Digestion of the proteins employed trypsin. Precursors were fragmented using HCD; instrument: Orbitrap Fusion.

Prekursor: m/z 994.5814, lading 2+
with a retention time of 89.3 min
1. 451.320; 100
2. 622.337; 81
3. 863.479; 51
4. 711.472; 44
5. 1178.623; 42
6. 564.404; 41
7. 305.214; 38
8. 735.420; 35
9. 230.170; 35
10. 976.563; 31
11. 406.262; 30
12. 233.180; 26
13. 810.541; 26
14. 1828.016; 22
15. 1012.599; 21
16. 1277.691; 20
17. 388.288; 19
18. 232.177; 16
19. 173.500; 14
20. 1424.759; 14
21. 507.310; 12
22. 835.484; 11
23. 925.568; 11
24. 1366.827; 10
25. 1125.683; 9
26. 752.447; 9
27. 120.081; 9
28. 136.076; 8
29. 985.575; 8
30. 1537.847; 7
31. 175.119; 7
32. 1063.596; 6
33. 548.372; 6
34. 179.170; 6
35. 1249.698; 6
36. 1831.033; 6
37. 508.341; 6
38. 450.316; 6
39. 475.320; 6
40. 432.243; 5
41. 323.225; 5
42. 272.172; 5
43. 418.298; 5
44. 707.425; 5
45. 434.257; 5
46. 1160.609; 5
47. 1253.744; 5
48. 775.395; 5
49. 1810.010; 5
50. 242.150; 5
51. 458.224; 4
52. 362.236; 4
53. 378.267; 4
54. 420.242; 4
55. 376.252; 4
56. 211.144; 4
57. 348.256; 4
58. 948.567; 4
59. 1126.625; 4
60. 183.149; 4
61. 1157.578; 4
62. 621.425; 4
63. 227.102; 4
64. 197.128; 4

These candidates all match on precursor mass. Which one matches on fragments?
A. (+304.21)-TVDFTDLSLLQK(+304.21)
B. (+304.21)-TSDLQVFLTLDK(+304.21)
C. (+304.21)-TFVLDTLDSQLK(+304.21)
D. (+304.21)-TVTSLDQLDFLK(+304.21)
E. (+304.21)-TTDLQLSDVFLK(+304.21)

(+304.21)-TTDLQLSDVFLK(+304.21), candidate E.

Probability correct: 99%
Fragment ions: [(451.32, "y1"), (564.40, "y2"), (711.47, "y3"), (810.54, "y4"), (925.57, "y5"), (1012.60, "y6"), (1125.68, "y7"), (1253.74, "y8"), (1366.83, "y9"), (406.26, "b1"), (507.31, "b2"), (622.34, "b3"), (735.42, "b4"), (863.48, "b5"), (976.56, "b6"), (1063.60, "b7"), (1178.62, "b8"), (1277.69, "b9"), (1424.76, "b10"), (1537.85, "b11"), (1160.61, "b8-H2O"), (378.27, "a1"), (707.43, "a4"), (835.48, "a5"), (948.57, "a6"), (1249.70, "a9"), (985.58, "prec-H2O++"), (242.15, "internal-LQ"), (458.22, "internal-TDLQ"), (120.08, "immonium F"), (305.21, "whole tag")]